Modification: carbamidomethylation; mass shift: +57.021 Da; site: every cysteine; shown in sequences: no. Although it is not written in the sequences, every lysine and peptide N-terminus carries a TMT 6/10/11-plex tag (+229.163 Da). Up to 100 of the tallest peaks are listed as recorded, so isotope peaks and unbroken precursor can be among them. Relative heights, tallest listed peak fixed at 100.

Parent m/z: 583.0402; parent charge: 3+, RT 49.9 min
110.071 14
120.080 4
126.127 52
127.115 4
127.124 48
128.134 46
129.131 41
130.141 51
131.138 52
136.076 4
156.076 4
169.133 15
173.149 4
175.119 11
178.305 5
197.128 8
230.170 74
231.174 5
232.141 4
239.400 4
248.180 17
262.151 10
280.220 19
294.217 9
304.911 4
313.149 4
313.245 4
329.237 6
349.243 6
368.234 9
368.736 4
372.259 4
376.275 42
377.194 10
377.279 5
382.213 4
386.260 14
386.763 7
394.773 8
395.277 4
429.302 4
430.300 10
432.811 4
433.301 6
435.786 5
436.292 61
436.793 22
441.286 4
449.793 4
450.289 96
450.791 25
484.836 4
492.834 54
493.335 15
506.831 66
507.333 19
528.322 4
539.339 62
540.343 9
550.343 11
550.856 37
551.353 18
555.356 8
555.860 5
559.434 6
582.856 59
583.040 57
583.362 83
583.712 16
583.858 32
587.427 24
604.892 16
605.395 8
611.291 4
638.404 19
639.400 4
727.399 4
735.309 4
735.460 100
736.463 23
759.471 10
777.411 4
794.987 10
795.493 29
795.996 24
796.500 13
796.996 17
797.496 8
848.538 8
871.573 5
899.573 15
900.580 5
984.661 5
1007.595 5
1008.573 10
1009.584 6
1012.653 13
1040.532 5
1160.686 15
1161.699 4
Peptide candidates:
  KPSQLPVYK	99%
Formula: C74[13C]12H142N15[15N]3O19 | Precursor mass error: -1.4 ppm | Cleavages seen: 7 of 8 | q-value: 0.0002 | Precursor neutral mass: 1746.099 Da | Order not shown by the fragments: P2-S3
Ions assigned:
126.127,reporter
127.124,reporter
128.134,reporter
129.131,reporter
130.141,reporter
131.138,reporter
136.076,immonium Y
169.133,int. PV-CO
197.128,int. PV
230.170,tag ion
231.174,tag ion 13C
294.217,b1^2+
313.149,int. PSQ
368.234,y4^2+
368.736,y4^2+ 13C
376.275,y1
377.279,y1 13C
386.260,b3^2+
386.763,b3^2+ 13C
441.286,b4-H2O^2+
450.289,b4^2+
450.791,b4^2+ 13C
506.831,b5^2+
507.333,b5^2+ 13C
539.339,y2
540.343,y2 13C
555.356,b6^2+
555.860,b6^2+ 13C
559.434,a1
583.040,parent^3+
587.427,b1
604.892,b7^2+
605.395,b7^2+ 13C
638.404,y3
735.460,y4
736.463,y4 13C
848.538,y5
871.573,a4
899.573,b4
900.580,b4 13C
984.661,a5
1012.653,b5
1160.686,y8
1161.699,y8 13C

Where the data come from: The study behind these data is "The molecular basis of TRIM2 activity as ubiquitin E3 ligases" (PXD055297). The study covers Homo sapiens and Mus musculus. Sample details: method: TMT isobaric labelling, high pH reversed-phase fractionation, nanoLC-MS/MS DDA; fraction: fraction 7. Digestion: trypsin. The fragmentation method was HCD.